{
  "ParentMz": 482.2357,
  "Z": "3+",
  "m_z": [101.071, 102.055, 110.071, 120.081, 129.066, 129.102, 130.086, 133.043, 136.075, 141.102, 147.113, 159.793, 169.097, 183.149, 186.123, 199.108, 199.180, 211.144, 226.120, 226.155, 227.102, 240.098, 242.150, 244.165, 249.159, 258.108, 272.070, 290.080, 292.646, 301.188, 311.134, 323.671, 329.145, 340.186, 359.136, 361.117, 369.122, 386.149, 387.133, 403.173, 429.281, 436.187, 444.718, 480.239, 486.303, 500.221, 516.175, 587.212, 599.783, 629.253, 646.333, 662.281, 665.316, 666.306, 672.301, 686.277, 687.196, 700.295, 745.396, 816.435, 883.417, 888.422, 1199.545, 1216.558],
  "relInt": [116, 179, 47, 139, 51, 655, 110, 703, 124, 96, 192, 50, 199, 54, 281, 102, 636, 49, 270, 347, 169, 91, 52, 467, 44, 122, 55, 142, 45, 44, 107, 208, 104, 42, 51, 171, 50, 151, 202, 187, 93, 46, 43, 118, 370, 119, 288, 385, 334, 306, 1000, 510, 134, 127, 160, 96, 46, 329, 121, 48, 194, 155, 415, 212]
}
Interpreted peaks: 147.113 -> y1 +K; 244.165 -> y2 +P; 429.281 -> y3 +K[Carbamidomethyl]; 486.303 -> y4 +G; 646.333 -> y5 +C[Carbamidomethyl]; 323.671 -> y5 2+; 745.396 -> y6 +V; 816.435 -> y7 +A; 666.306 -> y11 2+; 211.144 -> b2 +LP; 340.186 -> b3 +E; 500.221 -> b4 +C[Carbamidomethyl]; 629.253 -> b5 +E; 700.295 -> b6 +A; 129.102 -> y1-H2O; 130.086 -> y1-NH3; 226.155 -> y2-H2O; 183.149 -> a2; 672.301 -> a6; 361.117 -> C[Carbamidomethyl]EA internal; 369.122 -> PEC[Carbamidomethyl]-H2O internal; 387.133 -> PEC[Carbamidomethyl] internal; 403.173 -> C[Carbamidomethyl]GK[Carbamidomethyl] internal; 516.175 -> PEC[Carbamidomethyl]E internal; 587.212 -> PEC[Carbamidomethyl]EA internal; 686.277 -> PEC[Carbamidomethyl]EAV internal; 102.055 -> E immonium; 133.043 -> C(cam) immonium
Call: LPEC[Carbamidomethyl]EAVC[Carbamidomethyl]GK[Carbamidomethyl]PK [75%]
Neutral mass: 1443.685 Da

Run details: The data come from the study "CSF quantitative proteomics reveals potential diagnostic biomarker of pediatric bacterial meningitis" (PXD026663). The material is from Homo sapiens. Conditions of this sample: material: cerebrospinal fluid. Enzymatic digestion was performed using trypsin. Instrument = Q Exactive. Fragments with a clear isotope pattern were recalculated as singly charged ions.